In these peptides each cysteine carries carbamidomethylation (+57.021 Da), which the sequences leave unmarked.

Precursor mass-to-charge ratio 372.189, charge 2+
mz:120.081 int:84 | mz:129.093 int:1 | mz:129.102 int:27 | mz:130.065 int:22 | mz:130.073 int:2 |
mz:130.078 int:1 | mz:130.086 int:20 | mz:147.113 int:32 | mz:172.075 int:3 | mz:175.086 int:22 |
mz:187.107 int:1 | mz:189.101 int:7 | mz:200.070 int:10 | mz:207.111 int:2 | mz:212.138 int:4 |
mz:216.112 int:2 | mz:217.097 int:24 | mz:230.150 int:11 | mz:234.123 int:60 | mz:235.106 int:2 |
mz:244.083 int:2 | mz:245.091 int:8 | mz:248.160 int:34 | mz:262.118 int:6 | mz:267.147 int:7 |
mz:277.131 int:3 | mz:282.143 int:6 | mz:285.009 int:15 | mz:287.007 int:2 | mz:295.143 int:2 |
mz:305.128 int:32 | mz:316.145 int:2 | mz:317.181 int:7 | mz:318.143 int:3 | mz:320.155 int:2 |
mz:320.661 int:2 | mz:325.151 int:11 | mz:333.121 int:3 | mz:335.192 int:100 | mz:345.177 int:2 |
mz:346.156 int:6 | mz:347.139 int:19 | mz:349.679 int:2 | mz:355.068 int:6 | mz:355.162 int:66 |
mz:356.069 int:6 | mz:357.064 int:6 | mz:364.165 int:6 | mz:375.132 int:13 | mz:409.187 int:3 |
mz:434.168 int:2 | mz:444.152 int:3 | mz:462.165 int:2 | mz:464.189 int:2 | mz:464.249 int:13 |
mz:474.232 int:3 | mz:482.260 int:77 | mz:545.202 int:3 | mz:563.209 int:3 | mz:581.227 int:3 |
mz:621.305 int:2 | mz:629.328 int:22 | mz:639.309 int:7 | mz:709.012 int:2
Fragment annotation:
120.081: imm(F)
129.102: y1-H2O
130.086: y1-NH3
147.113: y1
207.111: internal FS-CO
217.097: internal FS-H2O
230.150: y2-H2O
234.123: a2
235.106: internal FS
245.091: b2-NH3
248.160: y2
262.118: b2
267.147: internal FF-CO
295.143: internal FF
317.181: y3-H2O
335.192: y3
409.187: b3
464.249: y4-H2O
482.260: y4
629.328: y5
Sequence: NFFSTK [0.99]
Calculated mass: 742.3650 Da; Matched intensity: 63%; Neutral mass: 742.363 Da; Order not shown by the fragments: none

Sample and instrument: The analysed material came from Homo sapiens. Digestion was done with trypsin. Tandem mass spectra were obtained by HCD.